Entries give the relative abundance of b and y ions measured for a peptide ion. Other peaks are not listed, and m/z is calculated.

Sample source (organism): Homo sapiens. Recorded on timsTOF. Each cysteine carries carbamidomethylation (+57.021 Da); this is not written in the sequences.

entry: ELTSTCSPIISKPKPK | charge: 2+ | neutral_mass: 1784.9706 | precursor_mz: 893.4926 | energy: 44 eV
mass/charge   intensity  annotation
    244.166       10000          y2
    532.261        8423          b5
   1094.693        6948         y10
    684.440        6841          y6
   1007.661        6738          y9
    797.524        4841          y7
    989.461        3789          b9
    692.292        3474          b6
   1254.724        2527         y11
    469.313        2106          y4
   1102.545        2106         b10

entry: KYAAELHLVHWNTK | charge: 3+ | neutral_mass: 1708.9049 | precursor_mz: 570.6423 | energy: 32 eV
mass/charge   intensity  annotation
    685.342       10000          y5
    548.283        9219          y4
    709.881        8071       y12++
    676.366        4861          b6
    784.410        4722          y6
    362.203        4414          y3
    581.822        4246       b10++
    897.494        3855          y7
    791.412        3574       y13++
    407.216        3325        b7++
    813.425        3018          b7
    463.758        2876        b8++
    574.322        2822        y9++
    517.780        2793        y8++
    674.362        2598       y11++
    248.160        2318          y2
    513.293        2290        b9++
   1147.637        2179          y9
    292.166        2095          b2
    638.844        1984       y10++
   1034.553        1984          y8
    674.862        1927       b11++
    563.282        1871          b5
    782.407        1787       b13++
    363.203        1760          b3
    392.709        1592        y6++
    434.240        1425          b4
   1276.680        1340         y10
   1025.578        1229          b9
    926.509        1033          b8

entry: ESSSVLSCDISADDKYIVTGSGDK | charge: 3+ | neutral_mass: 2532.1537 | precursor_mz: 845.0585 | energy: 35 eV
mass/charge   intensity  annotation
   1022.481       10000       y19++
   1202.563        8076       y23++
    591.804        7051       y11++
    690.330        6860          b7
    842.407        6797       y16++
    534.290        5259       y10++
    922.423        4614       y17++
    965.939        4614       y18++
    391.146        4294          b4
   1072.015        4231       y20++
   1159.047        4231       y22++
   1115.531        3718       y21++
    490.214        3462          b5
    728.352        3398       y14++
    564.262        3333          y6
    603.298        2949          b6
    663.331        1987          y7
   1067.573        1154         y10
    776.415         705          y8

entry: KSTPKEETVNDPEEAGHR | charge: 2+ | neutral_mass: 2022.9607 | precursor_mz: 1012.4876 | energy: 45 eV
mass/charge   intensity  annotation
    795.374       10000          y7
   1229.601        8862         b11
   1353.603        6455         y12
    671.372        6328          b6
   1114.574        1140         b10